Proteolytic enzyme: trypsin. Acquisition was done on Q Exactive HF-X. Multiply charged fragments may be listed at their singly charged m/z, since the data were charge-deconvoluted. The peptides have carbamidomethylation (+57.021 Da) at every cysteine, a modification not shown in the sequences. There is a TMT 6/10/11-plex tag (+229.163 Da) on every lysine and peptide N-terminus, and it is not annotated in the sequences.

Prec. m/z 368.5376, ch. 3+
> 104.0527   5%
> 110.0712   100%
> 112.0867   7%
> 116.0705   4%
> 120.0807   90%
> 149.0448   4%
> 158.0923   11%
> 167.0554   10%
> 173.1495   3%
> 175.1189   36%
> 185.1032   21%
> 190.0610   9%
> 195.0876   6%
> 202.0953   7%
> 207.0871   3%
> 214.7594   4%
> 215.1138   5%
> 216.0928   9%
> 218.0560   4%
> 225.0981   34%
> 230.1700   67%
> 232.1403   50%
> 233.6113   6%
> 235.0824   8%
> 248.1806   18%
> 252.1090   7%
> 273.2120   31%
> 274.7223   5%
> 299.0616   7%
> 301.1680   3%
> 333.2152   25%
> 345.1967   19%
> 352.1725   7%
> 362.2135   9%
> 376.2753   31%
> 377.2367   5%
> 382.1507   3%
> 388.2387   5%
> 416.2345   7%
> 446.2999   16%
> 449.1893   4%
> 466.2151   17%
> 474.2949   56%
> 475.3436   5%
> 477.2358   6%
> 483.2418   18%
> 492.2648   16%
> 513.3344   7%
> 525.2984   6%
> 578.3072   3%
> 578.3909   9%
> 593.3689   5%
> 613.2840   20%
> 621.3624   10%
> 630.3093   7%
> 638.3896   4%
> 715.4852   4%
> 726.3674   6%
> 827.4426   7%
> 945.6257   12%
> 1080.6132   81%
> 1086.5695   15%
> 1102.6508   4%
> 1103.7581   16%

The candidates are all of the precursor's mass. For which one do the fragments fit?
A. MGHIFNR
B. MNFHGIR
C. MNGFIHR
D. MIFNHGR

Candidate D. Count the b and y ions that match: 1 for A, 1 for B, 1 for C and 7 for D.

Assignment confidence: 0.98
Ions assigned: immonium M 104.05 | immonium H 110.07 | immonium R-NH3 112.09 | immonium F 120.08 | y1-NH3 158.09 | y1 175.12 | y3²⁺ 185.10 | internal HG 195.09 | y2-NH3 215.11 | intact tag 230.17 | y2 232.14 | y4-NH3²⁺ 233.61 | internal NH 252.11 | a1 333.22 | y3-NH3 352.17 | a2 446.30 | y4-NH3 466.22 | b2 474.29 | y4 483.24 | a3 593.37 | y5-NH3 613.28 | b3 621.36 | y5 630.31 | y6-NH3 726.37